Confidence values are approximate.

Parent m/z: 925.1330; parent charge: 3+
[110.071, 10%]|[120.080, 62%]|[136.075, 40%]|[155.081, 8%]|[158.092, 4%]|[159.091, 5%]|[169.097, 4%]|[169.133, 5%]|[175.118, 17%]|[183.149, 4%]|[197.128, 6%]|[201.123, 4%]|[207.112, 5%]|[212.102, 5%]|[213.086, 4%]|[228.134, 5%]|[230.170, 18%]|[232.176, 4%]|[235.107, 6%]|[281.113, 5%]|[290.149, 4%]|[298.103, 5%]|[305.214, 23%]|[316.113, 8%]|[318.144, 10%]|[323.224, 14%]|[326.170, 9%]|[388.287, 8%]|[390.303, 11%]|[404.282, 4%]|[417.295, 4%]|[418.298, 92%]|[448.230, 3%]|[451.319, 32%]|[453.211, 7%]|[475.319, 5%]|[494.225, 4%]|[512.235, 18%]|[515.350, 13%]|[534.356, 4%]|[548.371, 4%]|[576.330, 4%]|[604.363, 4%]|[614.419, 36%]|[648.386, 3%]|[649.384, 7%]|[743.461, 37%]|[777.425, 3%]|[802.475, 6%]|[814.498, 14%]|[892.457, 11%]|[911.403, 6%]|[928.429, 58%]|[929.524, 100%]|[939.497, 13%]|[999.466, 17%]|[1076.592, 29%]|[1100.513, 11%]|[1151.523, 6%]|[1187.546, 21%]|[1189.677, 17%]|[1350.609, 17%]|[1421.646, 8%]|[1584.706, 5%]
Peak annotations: {"immonium F": 120.080, "immonium Y": 136.075, "int PG": 155.081, "y1-NH3": 158.092, "immonium W": 159.091, "int AP": 169.097, "int PV-CO": 169.133, "y1": 175.118, "int PV": 197.128, "int YA-CO": 207.112, "int YA": 235.107, "int EAD-H2O": 298.103, "intact tag": 305.214, "int EAD": 316.113, "int PGY": 318.144, "int PVE": 326.170, "a1": 390.303, "b1": 418.298, "y3": 448.230, "int PVEAD": 512.235, "b2": 515.350, "b3": 614.419, "b4": 743.461, "b5": 814.498, "y7-NH3": 911.403, "y7": 928.429, "b6": 929.524, "y8": 999.466, "b7": 1076.592, "y9": 1100.513, "y10": 1187.546, "b8": 1189.677, "y11": 1350.609, "y12": 1421.646, "y13": 1584.706}
Assignment: (tmtpro)-IPVEADFLYAYSTAPGYYSWR
Reliability: confident
Chemical formula: C127[13C]7H186N26[15N]2O36
Precursor error: +0.4 ppm
Backbone bonds with an ion: 16 of 20
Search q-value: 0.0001
Source protein: Caspase-3 (Casp3, P70677)
Protein's organism: Mus musculus

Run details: In terms of species, the sample is from Mus musculus. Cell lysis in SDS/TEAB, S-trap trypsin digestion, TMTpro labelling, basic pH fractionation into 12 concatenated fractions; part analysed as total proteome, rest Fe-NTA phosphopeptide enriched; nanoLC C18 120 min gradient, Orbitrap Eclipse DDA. Recorded for this sample: material: chondrocytes; extract: total protein (unenriched); fraction: 12. Peptides were produced with trypsin as the protease.